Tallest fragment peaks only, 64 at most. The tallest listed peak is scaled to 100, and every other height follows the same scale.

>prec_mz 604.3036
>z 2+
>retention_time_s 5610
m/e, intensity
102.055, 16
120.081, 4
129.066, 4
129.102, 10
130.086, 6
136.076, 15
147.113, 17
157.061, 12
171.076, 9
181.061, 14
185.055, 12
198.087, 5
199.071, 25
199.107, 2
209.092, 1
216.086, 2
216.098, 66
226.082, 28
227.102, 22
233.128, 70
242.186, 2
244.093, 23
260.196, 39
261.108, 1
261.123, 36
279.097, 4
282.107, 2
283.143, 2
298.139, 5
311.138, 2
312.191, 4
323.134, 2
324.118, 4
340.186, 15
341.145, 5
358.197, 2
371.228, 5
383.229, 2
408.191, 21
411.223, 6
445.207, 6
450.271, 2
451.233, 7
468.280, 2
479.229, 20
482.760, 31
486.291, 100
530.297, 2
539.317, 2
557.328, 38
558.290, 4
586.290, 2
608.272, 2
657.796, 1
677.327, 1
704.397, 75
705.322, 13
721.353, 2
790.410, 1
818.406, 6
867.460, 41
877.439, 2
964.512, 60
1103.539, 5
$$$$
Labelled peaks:
102.055,imm E
120.081,imm F
129.102,y1-H2O
130.086,y1-NH3
136.076,imm Y
147.113,y1
199.107,int. EP-CO
209.092,int. EP-H2O
216.098,a2
226.082,b2-H2O
227.102,int. EP
233.128,int. PY-CO
242.186,y2-H2O
244.093,b2
260.196,y2
261.123,int. PY
283.143,int. YF-CO
298.139,int. APE
311.138,int. YF
323.134,b3-H2O
324.118,b3-NH3
340.186,int. PEI
341.145,b3
371.228,y3-H2O
408.191,int. PYF
411.223,int. APEI
445.207,int. FAPE
468.280,y4-H2O
479.229,int. PYFA
482.760,y8^2
486.291,y4
539.317,y5-H2O
557.328,y5
704.397,y6
705.322,int. PYFAPE
867.460,y7
964.512,y8
Call: NEPYFAPEIK
Posterior probability: 0.99
PTMs: none; Calculated monoisotopic mass: 1206.5921 Da; Intensity explained: 86%; Residues whose order the peaks leave open: N1-E2, P7-E8

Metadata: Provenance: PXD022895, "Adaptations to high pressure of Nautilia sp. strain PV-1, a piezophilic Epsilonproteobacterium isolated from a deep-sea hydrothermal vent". The sample analysed here came from Nautilia sp. PV-1. Experimental condition: strain: PV-1; material: cells; genome: NZ_CP026530. Digestion protease: trypsin. Measured on Q Exactive HF.